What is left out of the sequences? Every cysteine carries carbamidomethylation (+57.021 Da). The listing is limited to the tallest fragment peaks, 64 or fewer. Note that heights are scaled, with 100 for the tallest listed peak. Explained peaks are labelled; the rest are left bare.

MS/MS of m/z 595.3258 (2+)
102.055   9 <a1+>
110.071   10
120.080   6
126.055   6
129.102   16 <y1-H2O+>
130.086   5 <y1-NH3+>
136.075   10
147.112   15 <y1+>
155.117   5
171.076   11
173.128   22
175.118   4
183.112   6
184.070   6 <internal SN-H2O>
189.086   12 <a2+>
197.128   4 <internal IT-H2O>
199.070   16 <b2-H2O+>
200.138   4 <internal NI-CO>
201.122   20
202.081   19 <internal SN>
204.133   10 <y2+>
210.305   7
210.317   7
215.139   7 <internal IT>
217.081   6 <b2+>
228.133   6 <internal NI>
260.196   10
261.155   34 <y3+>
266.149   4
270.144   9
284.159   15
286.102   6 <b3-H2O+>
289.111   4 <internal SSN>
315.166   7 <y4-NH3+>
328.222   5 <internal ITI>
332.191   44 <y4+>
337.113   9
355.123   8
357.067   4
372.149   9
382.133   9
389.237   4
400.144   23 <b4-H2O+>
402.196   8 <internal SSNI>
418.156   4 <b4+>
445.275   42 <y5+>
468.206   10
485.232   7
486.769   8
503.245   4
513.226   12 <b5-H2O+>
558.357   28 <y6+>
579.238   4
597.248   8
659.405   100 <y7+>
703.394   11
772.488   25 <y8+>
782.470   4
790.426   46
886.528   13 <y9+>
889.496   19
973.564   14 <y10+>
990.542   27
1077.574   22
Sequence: ESSNITILAGGK (very strong)
Molecular formula: C50H88N14O19 | Intensity explained: 58% | Bond coverage: 10 of 11 | Precursor neutral mass: 1188.637 Da

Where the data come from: The specimen is from Actinia fragacea. Sample details: extract: SDT buffer protein extract, trypsin digest. The protease used was trypsin. Source instrument: Q Exactive HF.